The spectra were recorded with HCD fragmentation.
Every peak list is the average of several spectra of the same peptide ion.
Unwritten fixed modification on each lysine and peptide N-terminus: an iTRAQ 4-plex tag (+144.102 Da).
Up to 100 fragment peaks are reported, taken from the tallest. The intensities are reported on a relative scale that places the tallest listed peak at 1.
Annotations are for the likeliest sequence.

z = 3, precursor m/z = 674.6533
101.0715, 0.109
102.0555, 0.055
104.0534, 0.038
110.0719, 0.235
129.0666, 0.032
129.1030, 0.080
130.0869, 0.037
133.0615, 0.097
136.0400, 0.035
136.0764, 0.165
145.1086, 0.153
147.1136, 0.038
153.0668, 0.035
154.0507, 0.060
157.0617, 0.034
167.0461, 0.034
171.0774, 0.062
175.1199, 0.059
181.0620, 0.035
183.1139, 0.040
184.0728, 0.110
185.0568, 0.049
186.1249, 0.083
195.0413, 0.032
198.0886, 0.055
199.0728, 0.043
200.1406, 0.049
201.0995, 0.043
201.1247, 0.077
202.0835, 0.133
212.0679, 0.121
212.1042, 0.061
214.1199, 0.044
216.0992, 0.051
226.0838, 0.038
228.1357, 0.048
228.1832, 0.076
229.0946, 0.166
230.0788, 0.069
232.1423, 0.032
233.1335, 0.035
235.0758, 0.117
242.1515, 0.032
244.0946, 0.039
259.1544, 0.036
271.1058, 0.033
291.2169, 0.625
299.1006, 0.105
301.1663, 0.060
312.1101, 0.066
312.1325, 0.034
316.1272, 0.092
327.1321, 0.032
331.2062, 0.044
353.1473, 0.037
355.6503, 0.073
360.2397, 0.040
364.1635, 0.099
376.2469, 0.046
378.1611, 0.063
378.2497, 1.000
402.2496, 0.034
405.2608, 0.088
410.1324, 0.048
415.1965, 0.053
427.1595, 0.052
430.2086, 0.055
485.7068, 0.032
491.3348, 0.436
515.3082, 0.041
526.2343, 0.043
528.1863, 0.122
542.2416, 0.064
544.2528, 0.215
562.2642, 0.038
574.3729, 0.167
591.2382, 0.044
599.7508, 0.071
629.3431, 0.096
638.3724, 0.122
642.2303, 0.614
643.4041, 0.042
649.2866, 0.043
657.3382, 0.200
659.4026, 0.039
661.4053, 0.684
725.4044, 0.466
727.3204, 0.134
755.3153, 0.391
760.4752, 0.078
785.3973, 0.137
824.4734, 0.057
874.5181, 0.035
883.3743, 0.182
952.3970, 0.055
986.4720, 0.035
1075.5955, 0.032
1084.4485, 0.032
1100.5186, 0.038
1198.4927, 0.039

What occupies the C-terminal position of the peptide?
Lysine (K).

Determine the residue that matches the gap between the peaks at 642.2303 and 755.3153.
The gap equals 113.0850 and corresponds to leucine or isoleucine (L/I), which has a residue mass of 113.0841.

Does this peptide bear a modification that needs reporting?
Yes, it has phosphorylation on S2 and oxidation on M12.

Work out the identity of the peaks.
291.2169 [y1], 378.2497 [y2], 491.3348 [y3], 638.3724 [y4], 725.4044 [y5], 824.4734 [y6], 232.1423 [b1], 528.1863 [b3], 642.2303 [b4], 755.3153 [b5], 883.3743 [b6], 1084.4485 [b8], 1198.4927 [b9], 360.2397 [y2-H2O], 574.3729 [y4-CH4SO], 661.4053 [y5-CH4SO], 760.4752 [y6-CH4SO], 874.5181 [y7-CH4SO], 1075.5955 [y9-CH4SO], 301.1663 [b2-H3PO4], 430.2086 [b3-H3PO4], 544.2528 [b4-H3PO4], 657.3382 [b5-H3PO4], 785.3973 [b6-H3PO4], 952.3970 [b7-H2O], 986.4720 [b8-H3PO4], 1100.5186 [b9-H3PO4], 727.3204 [a5], 183.1139 [internal IS-H2O], 184.0728 [internal SN-H2O], 186.1249 [internal NV-CO], 198.0886 [internal QS-H2O], 200.1406 [internal NI-CO], 201.0995 [internal NN-CO], 201.1247 [internal IS], 202.0835 [internal SN], 214.1199 [internal NV], 216.0992 [internal QS], 226.0838 [internal EN-H2O], 228.1357 [internal NI], 229.0946 [internal NN], 235.0758 [internal SM[Oxidation]], 242.1515 [internal IQ], 244.0946 [internal EN], 316.1272 [internal SNN], 415.1965 [internal SNNV], 101.0715 [imm(Q)], 102.0555 [imm(E)], 104.0534 [imm(M)], 145.1086 [intact tag]

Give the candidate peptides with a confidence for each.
{"SS[Phospho]ENIQSNNVSM[Oxidation]ISK": 0.85, "S[Phospho]SENIQSNNVSM[Oxidation]ISK": 0.10}
Positional isomers that this scan does not fully resolve.

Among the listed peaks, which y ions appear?
y1, y2, y3, y4, y5 and y6.